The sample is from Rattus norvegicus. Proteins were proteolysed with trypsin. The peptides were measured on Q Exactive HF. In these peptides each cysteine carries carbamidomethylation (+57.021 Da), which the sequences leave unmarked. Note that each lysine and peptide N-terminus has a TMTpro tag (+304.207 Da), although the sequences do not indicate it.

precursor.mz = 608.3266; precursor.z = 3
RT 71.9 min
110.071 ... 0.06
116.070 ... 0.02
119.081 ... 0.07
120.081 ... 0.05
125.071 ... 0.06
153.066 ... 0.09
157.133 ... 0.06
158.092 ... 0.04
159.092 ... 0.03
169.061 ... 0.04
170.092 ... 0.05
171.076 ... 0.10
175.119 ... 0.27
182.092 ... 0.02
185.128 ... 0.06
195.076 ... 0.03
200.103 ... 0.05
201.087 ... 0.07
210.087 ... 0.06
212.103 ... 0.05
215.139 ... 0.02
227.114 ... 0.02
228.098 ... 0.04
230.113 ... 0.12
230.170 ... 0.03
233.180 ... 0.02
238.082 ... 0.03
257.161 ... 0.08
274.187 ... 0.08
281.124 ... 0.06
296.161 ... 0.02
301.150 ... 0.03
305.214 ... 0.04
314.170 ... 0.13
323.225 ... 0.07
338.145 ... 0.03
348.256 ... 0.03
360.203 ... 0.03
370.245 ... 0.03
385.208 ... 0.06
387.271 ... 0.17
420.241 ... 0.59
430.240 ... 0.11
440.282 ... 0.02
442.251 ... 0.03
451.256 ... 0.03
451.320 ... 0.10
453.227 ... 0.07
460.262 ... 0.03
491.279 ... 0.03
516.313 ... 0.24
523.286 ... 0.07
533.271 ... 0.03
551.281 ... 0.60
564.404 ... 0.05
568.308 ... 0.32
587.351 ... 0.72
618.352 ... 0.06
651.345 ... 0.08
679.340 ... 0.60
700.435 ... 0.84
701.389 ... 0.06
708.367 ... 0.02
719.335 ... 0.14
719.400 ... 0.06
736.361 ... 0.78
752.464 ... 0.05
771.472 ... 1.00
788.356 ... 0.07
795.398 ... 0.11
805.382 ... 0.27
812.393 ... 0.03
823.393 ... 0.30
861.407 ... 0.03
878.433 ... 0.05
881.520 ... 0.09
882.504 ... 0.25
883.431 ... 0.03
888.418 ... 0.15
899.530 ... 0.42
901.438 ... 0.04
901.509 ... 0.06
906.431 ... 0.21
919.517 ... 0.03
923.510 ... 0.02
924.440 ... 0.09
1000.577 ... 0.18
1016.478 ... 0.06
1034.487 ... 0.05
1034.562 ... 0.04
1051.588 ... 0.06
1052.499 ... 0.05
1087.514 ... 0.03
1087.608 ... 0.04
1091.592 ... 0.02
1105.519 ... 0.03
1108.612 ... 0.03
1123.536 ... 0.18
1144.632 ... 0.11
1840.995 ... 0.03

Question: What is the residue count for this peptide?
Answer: 14 residues.

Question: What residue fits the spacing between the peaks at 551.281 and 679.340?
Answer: Subtraction gives 128.059, which matches the residue mass of glutamine (Q) (128.059).

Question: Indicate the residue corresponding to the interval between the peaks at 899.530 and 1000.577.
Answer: The peaks are 101.047 apart, matching threonine (T) with residue mass 101.048.

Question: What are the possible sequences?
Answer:
1. DMQGSTQALAEIVR, probability 99%

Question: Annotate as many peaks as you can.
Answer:
y7 771.472
y6 700.435
b4 736.361
y5 587.351
b2 551.281
b3 679.340
b1 420.241
y8 899.530
b5 823.393
y1 175.119
b5-H2O 805.382
y8-NH3 882.504
y4 516.313
b6-H2O 906.431
b8 1123.536
y9 1000.577
y3 387.271
b4-NH3 719.335
LAE internal 314.170
TQ internal 230.113
y11 1144.632
a5 795.398
b6 924.440
y8-H2O 881.520
y2 274.187
y2-NH3 257.161
a3 651.345
a2 523.286
AE internal 201.087
AL internal 185.128
AL-CO internal 157.133
ALAE internal 385.208
TQ-H2O internal 212.103
QA internal 200.103
b7 1052.499
b7-H2O 1034.487
y1-NH3 158.092
tag ion 305.214
y10 1087.608
b8-H2O 1105.519
TQA internal 301.150
b2-H2O 533.271
y3-NH3 370.245
LAE-H2O internal 296.161
a4 708.367

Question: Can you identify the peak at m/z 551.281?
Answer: The m/z 551.281 peak is b2, meaning the first 2 residues (DM), charge 1+.

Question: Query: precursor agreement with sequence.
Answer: The mass error is 0.0 ppm, as the calculated m/z is 608.3266.